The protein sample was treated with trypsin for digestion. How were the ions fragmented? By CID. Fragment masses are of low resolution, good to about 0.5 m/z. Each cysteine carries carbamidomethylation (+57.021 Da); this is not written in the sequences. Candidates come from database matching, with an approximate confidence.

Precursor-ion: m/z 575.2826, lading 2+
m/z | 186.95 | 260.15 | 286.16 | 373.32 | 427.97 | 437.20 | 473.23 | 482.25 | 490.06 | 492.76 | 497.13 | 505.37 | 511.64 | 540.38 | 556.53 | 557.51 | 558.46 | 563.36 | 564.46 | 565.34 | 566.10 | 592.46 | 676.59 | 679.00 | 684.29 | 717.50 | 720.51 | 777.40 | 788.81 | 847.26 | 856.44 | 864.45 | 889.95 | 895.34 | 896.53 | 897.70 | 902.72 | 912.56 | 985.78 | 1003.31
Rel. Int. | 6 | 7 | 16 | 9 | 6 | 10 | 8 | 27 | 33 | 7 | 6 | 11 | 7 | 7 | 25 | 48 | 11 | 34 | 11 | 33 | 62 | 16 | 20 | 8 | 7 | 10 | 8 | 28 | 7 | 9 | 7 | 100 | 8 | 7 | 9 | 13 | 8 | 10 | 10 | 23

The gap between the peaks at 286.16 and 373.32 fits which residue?
Delta = 87.16; match: serine (S) (residue mass 87.03).

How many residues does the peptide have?
11 residues in total.

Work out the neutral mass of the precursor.
1148.551 Da. Working: subtract the proton mass 1.00728 from the m/z, then multiply by 2.

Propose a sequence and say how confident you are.
DAVSGQSNMIK
Certainty: confident

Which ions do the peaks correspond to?
186.95 b2 | 260.15 y2 | 286.16 b3 | 373.32 b4 | 482.25 y9²⁺ | 505.37 y4 | 540.38 b6-H2O | 566.10 p-H2O²⁺ | 592.46 y5 | 720.51 y6 | 777.40 y7 | 864.45 y8 | 1003.31 b10

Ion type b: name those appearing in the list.
b2, b3, b4 and b10.

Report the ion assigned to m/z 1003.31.
m/z 1003.31 is b10: the first 10 residues (DAVSGQSNMI), charge 1+.